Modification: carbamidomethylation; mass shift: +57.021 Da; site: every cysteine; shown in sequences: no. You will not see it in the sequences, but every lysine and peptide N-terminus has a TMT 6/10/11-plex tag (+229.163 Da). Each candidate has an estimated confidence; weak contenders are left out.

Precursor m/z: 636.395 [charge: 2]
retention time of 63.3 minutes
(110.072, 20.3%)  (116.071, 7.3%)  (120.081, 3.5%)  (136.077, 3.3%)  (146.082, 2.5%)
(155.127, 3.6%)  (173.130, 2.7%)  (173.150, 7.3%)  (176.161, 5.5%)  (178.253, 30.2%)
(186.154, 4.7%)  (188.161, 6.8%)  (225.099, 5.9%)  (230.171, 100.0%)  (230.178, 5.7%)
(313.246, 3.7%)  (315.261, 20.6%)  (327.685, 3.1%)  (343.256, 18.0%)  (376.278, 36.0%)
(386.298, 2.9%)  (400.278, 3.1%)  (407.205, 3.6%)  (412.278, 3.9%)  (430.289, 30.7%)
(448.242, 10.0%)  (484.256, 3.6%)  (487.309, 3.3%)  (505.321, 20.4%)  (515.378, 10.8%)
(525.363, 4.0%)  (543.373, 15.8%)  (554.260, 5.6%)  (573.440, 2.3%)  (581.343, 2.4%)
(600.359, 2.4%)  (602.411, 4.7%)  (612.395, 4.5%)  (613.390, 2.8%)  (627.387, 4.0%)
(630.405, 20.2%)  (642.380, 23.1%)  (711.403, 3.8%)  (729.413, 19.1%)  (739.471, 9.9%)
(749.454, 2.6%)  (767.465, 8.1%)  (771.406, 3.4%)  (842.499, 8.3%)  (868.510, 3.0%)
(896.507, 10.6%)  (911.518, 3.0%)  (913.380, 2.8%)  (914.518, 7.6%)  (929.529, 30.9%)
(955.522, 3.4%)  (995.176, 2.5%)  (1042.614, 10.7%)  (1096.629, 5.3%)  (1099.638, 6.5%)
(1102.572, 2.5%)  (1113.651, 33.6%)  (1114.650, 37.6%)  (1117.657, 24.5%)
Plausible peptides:
#1 ISLSHEK: 0.99
Modified residues: only the fixed ones
Formula: C51[13C]8H100N12[15N]2O16
Calculated monoisotopic mass: 1270.7651 Da
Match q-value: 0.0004
Protein match: Holo-[acyl-carrier-protein] synthase (acpS, B8G278)
Protein positions: 102-108
Precursor neutral mass: 1270.775 Da
Order not fixed by the main ion series: none
Assignments: imm(H) at 110.07 | int(SH) at 225.10 | whole tag at 230.17 | a1 at 315.26 | b1 at 343.26 | y1 at 376.28 | b2-H2O at 412.28 | b2 at 430.29 | y2-H2O at 487.31 | y2 at 505.32 | a3 at 515.38 | b3-H2O at 525.36 | b3 at 543.37 | a4 at 602.41 | b4-H2O at 612.40 | parent-H2O++ at 627.39 | b4 at 630.41 | y3 at 642.38 | y4-H2O at 711.40 | y4 at 729.41 | a5 at 739.47 | b5-H2O at 749.45 | b5 at 767.47 | y5 at 842.50 | a6 at 868.51 | b6 at 896.51 | y6-H2O at 911.52 | y6 at 929.53

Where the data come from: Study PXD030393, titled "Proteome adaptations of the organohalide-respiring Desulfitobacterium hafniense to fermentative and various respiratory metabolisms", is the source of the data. Origin (species): Desulfitobacterium hafniense DCB-2. Sample conditions: strain: DCB-2; material: cells; extract: OFF-Gel peptide fraction; fraction: 09. Protease for the digest: trypsin. Fragmentation was carried out by HCD, with Orbitrap Fusion Lumos as the instrument.